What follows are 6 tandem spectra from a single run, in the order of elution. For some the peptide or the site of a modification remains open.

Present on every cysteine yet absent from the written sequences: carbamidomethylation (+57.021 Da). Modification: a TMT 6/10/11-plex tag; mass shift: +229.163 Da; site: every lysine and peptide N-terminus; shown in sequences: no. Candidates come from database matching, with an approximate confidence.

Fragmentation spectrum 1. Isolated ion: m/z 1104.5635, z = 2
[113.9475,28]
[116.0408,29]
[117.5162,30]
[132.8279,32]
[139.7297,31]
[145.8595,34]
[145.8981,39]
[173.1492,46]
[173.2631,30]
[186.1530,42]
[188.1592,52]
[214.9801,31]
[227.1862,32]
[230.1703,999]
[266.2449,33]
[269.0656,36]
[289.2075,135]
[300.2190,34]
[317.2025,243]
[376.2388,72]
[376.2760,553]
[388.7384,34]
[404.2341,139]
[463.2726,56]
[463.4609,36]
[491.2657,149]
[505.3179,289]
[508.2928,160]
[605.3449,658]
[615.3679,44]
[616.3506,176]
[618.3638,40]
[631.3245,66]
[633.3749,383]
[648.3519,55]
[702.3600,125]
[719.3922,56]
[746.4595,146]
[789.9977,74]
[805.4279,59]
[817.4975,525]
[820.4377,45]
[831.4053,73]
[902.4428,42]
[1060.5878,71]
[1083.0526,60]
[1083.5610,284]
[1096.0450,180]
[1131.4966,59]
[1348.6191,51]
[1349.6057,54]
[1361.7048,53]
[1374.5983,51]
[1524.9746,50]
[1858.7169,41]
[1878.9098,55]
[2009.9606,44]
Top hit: SSSRAEAN(deam)DQDAIQEK
Confidence in the match: fairly high
Error: +2.4 ppm
Intensity explained: 60%
Source protein: Myotilin (Myot, Q9JIF9)
Organism: Mus musculus
Observed mass: 2207.112 Da
Fragment ions: 376.2760: y1+; 505.3179: y2+; 633.3749: y3+; 746.4595: y4+; 817.4975: y5+; 1060.5878: y7+; 317.2025: b1+; 404.2341: b2+; 491.2657: b3+; 615.3679: y3-H2O+; 616.3506: y3-NH3+; 1374.5983: b11-NH3+; 289.2075: a1+; 376.2388: a2+; 463.2726: a3+; 1096.0450: precursor-NH3++; 230.1703: tag ion

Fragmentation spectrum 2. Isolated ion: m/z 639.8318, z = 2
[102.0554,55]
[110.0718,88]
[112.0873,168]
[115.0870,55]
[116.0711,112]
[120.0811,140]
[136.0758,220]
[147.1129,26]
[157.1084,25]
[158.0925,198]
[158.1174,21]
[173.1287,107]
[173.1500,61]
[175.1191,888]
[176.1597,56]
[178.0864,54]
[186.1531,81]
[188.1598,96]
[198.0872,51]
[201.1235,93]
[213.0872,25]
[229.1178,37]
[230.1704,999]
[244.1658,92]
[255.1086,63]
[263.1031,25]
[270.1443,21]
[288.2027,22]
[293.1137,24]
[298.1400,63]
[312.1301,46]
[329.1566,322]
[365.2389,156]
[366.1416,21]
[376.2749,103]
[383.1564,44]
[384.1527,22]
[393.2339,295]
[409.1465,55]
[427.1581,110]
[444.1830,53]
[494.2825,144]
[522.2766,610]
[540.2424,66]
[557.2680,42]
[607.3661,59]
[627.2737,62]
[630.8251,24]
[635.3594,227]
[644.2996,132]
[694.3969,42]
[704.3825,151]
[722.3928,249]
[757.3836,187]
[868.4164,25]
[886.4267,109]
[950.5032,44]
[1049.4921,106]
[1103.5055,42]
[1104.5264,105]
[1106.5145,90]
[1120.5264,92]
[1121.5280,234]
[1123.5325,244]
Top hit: YEISIDGD(-h2o)R
Confidence in the match: fairly high
Error: +2.8 ppm
Intensity explained: 73%
Source protein: Titin (Ttn, A2ASS6)
Organism: Mus musculus
Observed mass: 1277.649 Da
Fragment ions: 175.1191: y1+; 329.1566: y3+; 444.1830: y4+; 557.2680: y5+; 644.2996: y6+; 757.3836: y7+; 886.4267: y8+; 393.2339: b1+; 522.2766: b2+; 635.3594: b3+; 722.3928: b4+; 950.5032: b6+; 157.1084: y1-H2O+; 158.0925: y1-NH3+; 255.1086: y2-NH3+; 312.1301: y3-NH3+; 427.1581: y4-NH3+; 540.2424: y5-NH3+; 627.2737: y6-NH3+; 868.4164: y8-H2O+; 704.3825: b4-H2O+; 365.2389: a1+; 494.2825: a2+; 607.3661: a3+; 694.3969: a4+; 630.8251: precursor-H2O++; 173.1287: int. IS-CO; 201.1235: int. IS; 229.1178: int. ID; 383.1564: int. IDGD(-h2o); 102.0554: E immonium; 112.0873: R-NH3 immonium; 136.0758: Y immonium; 230.1704: tag ion

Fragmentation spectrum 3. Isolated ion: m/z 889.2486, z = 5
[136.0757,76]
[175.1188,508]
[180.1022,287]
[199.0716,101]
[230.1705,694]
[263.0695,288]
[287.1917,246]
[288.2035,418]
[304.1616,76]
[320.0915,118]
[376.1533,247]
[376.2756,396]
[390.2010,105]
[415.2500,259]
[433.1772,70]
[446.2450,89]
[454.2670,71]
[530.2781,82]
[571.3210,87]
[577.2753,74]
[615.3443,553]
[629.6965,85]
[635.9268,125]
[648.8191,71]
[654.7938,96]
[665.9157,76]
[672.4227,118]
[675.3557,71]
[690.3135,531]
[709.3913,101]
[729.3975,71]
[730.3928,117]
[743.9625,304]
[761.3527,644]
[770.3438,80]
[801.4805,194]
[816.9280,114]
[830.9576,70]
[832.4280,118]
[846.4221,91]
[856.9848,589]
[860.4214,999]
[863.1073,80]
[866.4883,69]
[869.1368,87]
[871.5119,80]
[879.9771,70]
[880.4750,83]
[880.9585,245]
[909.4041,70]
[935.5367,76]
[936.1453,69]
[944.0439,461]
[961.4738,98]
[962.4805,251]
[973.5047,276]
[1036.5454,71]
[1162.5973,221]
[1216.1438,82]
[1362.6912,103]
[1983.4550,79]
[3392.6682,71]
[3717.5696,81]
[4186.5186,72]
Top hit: TDEDAVLM(ox)DGLTESDTASVNEN(deam)GLDDSEKKPQRR at M+2
Confidence in the match: medium
Other possibilities: TDEDAVLM(ox)DGLTESDTASVNENGLDDSEKKPQRR at M+3 [very low]
Either deamidation, or the instrument picked a heavier isotope.
Source protein: RNA-binding protein FXR1 (Fxr1, Q61584)
Organism: Mus musculus
Observed mass: 4441.207 Da (M+2 peak)
Fragment ions (top candidate): 175.1188: y1+; 635.9268: y6++; 743.9625: y8++; 801.4805: y9++; 944.0439: y12++; 629.6965: y12+++; 1216.1438: y17++; 446.2450: b2+; 690.3135: b4+; 761.3527: b5+; 860.4214: b6+; 973.5047: b7+; 935.5367: y12-NH3++; 832.4280: a6+; 320.0915: int. M(ox)DG; 376.1533: int. LM(ox)D; 433.1772: int. LM(ox)DG; 230.1705: tag ion

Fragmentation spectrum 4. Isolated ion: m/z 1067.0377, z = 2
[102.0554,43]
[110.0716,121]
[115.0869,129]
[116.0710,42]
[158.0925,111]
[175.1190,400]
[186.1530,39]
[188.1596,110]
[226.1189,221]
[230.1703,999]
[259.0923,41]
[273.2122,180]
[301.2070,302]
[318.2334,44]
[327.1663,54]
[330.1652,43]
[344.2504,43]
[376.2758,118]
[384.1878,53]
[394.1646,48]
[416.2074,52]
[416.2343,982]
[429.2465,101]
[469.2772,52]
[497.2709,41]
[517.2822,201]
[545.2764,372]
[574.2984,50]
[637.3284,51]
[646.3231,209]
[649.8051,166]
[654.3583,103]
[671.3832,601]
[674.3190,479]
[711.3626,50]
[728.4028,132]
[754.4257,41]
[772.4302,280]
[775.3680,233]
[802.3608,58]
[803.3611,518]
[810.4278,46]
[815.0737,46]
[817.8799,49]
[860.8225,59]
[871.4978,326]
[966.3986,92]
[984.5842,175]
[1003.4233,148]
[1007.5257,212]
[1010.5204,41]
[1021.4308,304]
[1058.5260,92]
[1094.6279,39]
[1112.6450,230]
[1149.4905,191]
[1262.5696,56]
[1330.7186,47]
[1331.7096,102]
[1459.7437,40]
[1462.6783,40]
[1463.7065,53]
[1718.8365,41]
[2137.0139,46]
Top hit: ADEEEW(diox)QIVTPQTGLR
Confidence in the match: fairly high
Error: +0.9 ppm
Intensity explained: 79%
Source protein: Titin (Ttn, A2ASS6)
Organism: Mus musculus
Observed mass: 2132.061 Da
Fragment ions: 175.1190: y1+; 671.3832: y6+; 772.4302: y7+; 871.4978: y8+; 984.5842: y9+; 1112.6450: y10+; 1330.7186: y11+; 1459.7437: y12+; 301.2070: b1+; 416.2343: b2+; 545.2764: b3+; 674.3190: b4+; 803.3611: b5+; 1021.4308: b6+; 1149.4905: b7+; 1262.5696: b8+; 1462.6783: b10+; 158.0925: y1-NH3+; 429.2465: y4-NH3+; 654.3583: y6-NH3+; 754.4257: y7-H2O+; 1094.6279: y10-H2O+; 1003.4233: b6-H2O+; 273.2122: a1+; 517.2822: a3+; 646.3231: a4+; 775.3680: a5+; 1058.5260: precursor-NH3++; 226.1189: int. PQ; 259.0923: int. EE; 327.1663: int. TPQ; 384.1878: int. PQTG; 497.2709: int. PQTGL; 102.0554: E immonium; 230.1703: tag ion

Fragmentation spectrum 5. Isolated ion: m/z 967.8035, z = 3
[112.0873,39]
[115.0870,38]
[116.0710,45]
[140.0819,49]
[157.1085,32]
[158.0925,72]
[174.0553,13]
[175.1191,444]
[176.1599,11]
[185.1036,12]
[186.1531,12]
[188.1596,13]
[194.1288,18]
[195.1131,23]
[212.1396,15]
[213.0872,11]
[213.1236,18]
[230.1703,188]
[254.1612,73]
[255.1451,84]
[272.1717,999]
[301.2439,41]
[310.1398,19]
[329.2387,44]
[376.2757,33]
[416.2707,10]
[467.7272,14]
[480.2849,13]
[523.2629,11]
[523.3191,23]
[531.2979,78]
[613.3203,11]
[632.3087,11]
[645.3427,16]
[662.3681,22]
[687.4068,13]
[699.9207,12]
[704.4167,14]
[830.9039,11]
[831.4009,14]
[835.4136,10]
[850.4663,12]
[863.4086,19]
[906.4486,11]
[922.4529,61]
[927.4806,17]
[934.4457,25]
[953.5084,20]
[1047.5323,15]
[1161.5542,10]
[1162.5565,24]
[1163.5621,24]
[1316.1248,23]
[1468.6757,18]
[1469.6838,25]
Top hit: VSDNW(diox)AIDSSAVSDWNVGRPPDPR
Confidence in the match: low
Observed mass: 2900.389 Da
Fragment ions: 175.1191: y1+; 272.1717: y2+; 329.2387: b1+; 416.2707: b2+; 531.2979: b3+; 645.3427: b4+; 863.4086: b5+; 934.4457: b6+; 1047.5323: b7+; 1162.5565: b8+; 157.1085: y1-H2O+; 158.0925: y1-NH3+; 254.1612: y2-H2O+; 255.1451: y2-NH3+; 301.2439: a1+; 835.4136: a5+; 906.4486: a6+; 195.1131: int. PP; 213.0872: int. PD; 310.1398: int. PPD; 112.0873: R-NH3 immonium; 230.1703: tag ion; 1163.5621: b8+ isotope

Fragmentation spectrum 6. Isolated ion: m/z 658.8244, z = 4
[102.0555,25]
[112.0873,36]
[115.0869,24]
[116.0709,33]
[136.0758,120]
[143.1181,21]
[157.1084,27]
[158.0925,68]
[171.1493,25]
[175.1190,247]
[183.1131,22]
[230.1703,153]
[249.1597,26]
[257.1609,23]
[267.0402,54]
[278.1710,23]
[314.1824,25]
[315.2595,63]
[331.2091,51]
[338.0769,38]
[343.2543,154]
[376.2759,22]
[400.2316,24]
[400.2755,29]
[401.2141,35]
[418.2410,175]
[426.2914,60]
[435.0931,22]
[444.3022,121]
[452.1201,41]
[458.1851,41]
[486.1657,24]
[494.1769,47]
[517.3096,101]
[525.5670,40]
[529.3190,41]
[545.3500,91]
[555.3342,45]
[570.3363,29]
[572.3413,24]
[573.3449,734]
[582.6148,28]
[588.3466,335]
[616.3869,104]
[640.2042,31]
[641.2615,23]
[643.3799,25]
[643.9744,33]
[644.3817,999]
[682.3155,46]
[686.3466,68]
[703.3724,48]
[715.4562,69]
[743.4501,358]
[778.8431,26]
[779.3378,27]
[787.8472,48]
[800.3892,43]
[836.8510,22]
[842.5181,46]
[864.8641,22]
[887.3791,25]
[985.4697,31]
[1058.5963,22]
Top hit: LTEAVVTDYLNSGNANDAVSGVR, carrying a calcium ion in place of two protons (+37.947 Da) at an undetermined site
Confidence in the match: fairly high
Source protein: Eukaryotic translation initiation factor 4 gamma 2 (Eif4g2, Q62448)
Organism: Mus musculus
Observed mass: 2631.268 Da
Fragment ions: 175.1190: y1+; 331.2091: y3+; 418.2410: y4+; 517.3096: y5+; 588.3466: y6+; 787.8472: y15++; 343.2543: b1+; 444.3022: b2+; 573.3449: b3+; 644.3817: b4+; 743.4501: b5+; 842.5181: b6+; 1058.5963: b8+; 157.1084: y1-H2O+; 158.0925: y1-NH3+; 257.1609: y2-NH3+; 314.1824: y3-NH3+; 400.2316: y4-H2O+; 401.2141: y4-NH3+; 570.3363: y6-H2O+; 641.2615: y13-NH3++; 778.8431: y15-H2O++; 779.3378: y15-NH3++; 836.8510: y16-NH3++; 887.3791: y17-NH3++; 426.2914: b2-H2O+; 555.3342: b3-H2O+; 315.2595: a1+; 545.3500: a3+; 616.3869: a4+; 715.4562: a5+; 102.0555: E immonium; 112.0873: R-NH3 immonium; 136.0758: Y immonium; 230.1703: tag ion

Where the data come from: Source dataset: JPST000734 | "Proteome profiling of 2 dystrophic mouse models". The origin of the sample is Mus musculus. Experimental condition: strain: C57BL/6 background; material: tibialis anterior muscle; health: mixed: healthy and Duchenne muscular dystrophy models; time: 80 weeks of age; multiplexed genotypes: wild type, mdx, mdx52 (3 mice each); fraction: IEF fraction 16. The digestion used trypsin. Instrument: Q Exactive, HCD.